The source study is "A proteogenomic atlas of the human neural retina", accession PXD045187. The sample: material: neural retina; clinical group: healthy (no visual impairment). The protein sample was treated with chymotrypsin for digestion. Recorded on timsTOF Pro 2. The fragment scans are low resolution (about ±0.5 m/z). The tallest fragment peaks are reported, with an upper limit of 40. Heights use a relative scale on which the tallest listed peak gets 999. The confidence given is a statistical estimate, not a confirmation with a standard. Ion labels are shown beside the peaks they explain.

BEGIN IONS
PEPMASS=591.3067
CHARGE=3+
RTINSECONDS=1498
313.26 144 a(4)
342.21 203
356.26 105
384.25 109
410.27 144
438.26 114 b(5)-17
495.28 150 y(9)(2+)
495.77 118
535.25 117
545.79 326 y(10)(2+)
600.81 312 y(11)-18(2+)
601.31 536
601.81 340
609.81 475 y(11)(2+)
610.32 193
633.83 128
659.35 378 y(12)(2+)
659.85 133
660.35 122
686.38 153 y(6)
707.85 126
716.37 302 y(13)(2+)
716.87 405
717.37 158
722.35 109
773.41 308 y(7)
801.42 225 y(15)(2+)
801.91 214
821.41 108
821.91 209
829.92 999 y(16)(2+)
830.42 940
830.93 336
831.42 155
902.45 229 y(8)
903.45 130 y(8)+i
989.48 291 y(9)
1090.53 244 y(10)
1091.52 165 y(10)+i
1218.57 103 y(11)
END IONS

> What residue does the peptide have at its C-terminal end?
F = phenylalanine.

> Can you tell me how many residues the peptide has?
It contains 17 residues.

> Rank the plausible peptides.
IGGLNVQTSESGLRGHF (prob. 99%)

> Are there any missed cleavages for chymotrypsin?
2, on the C-terminal side of L4 and L13.

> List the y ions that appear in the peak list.
y6, y7, y8, y9, y10, y11, y12, y13, y15 and y16.

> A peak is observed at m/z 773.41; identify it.
m/z 773.41 is identified as y(7), representing the last 7 residues (SGLRGHF), charge 1+.